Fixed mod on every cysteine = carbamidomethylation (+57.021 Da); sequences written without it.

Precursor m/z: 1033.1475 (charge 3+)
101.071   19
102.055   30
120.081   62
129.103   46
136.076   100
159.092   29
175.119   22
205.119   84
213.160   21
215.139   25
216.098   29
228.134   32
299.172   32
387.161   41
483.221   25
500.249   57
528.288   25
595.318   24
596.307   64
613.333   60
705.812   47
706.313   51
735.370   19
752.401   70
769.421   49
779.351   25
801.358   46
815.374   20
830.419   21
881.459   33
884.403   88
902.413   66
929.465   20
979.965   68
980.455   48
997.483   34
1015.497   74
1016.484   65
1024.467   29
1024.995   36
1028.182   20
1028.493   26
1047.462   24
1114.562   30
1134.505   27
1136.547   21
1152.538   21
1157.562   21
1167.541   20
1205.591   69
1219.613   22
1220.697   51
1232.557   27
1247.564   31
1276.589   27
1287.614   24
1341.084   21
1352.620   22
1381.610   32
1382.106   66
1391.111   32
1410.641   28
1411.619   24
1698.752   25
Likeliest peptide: NTGNLLGVCGM[Oxidation]NYFASYPTKEESETLVS
Posterior probability: 90%
Modified residues: oxidation on M11; Chemical formula: C133H205N33O48S2; Error: +4.9 ppm; Share of listed intensity explained: 40%; Cleavages seen: 12 of 27; Stretches of unproven order: N1-T2, G3-N4, G7-V8, G10-N12, F14-A15, S16-Y17, P18-E21, E22-L26, V27-S28
Ions assigned:
102.055	imm. E
120.081	imm. F
136.076	imm. Y
205.119	y2
216.098	b2
387.161	b4
483.221	b5-NH3
500.249	b5
595.318	b6-H2O
596.307	b6-NH3
613.333	b6
735.370	y13²⁺
752.401	b8-NH3
769.421	b8
929.465	b9
1047.462	y18-H2O²⁺
1167.541	b21²⁺
1219.613	y11
1247.564	b12
1381.610	b25-H2O²⁺
1382.106	b25-NH3²⁺
1410.641	b13
1698.752	b16-NH3

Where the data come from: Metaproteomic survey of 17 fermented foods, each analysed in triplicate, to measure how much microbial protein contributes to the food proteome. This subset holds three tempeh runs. Conditions of this sample: material: tempeh; extract: SDS lysate, S-Trap tryptic peptides. Digestion of the proteins employed trypsin. Run on Orbitrap Exploris 480, fragmented with HCD.